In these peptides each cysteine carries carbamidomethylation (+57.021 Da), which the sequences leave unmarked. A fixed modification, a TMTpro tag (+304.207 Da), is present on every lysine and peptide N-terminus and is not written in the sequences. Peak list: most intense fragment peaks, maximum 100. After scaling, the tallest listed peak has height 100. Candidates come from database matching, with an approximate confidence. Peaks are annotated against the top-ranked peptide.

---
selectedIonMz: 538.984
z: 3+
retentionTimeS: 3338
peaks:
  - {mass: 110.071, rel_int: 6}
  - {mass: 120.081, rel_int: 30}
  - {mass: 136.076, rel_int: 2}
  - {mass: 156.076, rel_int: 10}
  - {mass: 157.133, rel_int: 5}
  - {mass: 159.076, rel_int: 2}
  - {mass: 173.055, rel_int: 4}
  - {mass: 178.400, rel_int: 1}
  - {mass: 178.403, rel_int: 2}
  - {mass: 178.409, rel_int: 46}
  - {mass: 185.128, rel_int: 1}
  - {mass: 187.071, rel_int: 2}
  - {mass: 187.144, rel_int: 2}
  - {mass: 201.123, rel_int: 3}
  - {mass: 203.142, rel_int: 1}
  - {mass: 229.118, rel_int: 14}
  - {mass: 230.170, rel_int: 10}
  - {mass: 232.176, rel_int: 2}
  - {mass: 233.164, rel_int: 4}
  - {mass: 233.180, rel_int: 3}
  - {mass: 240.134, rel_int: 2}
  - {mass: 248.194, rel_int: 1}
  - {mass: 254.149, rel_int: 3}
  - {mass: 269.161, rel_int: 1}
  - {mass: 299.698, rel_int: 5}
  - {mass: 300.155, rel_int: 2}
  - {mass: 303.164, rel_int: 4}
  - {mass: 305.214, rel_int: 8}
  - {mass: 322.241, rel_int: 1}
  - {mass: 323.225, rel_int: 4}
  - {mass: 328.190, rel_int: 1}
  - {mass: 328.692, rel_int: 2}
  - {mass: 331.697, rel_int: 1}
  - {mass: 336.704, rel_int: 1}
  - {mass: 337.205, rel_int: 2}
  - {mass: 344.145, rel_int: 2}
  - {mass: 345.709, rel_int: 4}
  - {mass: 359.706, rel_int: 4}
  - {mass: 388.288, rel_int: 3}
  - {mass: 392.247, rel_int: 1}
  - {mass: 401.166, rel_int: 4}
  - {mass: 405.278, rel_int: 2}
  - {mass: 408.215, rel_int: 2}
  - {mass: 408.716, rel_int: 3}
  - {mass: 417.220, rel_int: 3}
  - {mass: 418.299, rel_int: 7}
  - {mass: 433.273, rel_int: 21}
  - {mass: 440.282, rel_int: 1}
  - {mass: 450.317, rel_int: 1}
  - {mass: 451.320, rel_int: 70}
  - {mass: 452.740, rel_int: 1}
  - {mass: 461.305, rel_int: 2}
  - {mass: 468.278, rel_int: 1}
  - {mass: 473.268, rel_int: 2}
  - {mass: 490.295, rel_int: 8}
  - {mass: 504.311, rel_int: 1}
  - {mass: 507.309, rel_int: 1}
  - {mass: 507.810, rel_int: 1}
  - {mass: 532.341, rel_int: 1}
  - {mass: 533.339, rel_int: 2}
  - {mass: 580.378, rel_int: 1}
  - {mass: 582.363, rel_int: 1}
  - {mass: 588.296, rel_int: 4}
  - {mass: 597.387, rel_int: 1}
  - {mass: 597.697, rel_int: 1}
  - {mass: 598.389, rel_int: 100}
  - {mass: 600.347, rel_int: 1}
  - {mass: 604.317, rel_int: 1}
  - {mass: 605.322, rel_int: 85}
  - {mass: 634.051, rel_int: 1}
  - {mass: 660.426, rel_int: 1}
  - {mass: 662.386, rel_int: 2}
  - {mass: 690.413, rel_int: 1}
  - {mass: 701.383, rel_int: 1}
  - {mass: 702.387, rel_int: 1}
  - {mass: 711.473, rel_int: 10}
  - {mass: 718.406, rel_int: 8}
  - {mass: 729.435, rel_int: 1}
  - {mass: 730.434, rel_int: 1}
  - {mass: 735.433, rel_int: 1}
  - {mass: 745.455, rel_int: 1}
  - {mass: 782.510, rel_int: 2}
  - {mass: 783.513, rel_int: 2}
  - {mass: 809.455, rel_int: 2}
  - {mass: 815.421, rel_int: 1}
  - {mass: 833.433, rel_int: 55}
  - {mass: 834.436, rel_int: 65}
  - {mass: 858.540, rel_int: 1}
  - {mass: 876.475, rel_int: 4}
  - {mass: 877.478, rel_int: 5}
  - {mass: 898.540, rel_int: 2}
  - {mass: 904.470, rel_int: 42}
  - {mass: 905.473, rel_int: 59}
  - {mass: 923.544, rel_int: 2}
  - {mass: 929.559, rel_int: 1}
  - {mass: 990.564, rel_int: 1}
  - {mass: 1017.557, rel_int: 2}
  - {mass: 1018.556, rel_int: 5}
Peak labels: 451.320 y1 +K, 598.389 y2 +F, 299.698 y2^2+, 711.473 y3 +I, 782.510 y4 +A, 433.273 b1 +Q, 490.295 b2 +G, 605.322 b3 +D, 718.406 b4 +I, 833.433 b5 +D, 904.470 b6 +A, 1017.557 b7 +I, 580.378 y2-H2O, 473.268 b2-NH3, 588.296 b3-NH3, 701.383 b4-NH3, 815.421 b5-H2O, 405.278 a1, 690.413 a4, 876.475 a6, 157.133 AI-CO internal, 159.076 DA-CO internal, 173.055 GD internal, 185.128 AI internal, 187.071 DA internal, 201.123 DI-CO internal, 229.118 DI internal, 300.155 IDA internal, 344.145 DID internal, 401.166 GDID internal, 120.081 imm F, 305.214 whole tag
Best hit: QGDIDAIFK [99%]
Mods: only the fixed ones; Chemical formula: C61[13C]14H121N13[15N]4O21; Intensity explained: 61%; Backbone bonds with an ion: 8 of 8; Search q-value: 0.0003; Species: Homo sapiens; Order not fixed by the main ion series: none

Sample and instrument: The sample was taken from Homo sapiens. Sample details: strain: HCT116; material: cell lysate; extract: soluble fraction after 48-58 °C heat gradient; multiplexed treatments: water control, O-acetyl-ADP-ribose, ADP-ribose, nicotinamide, NAD, AMP (1 mM each). For digestion, trypsin was used. Acquisition details: instrument Orbitrap Fusion Lumos, fragmentation HCD.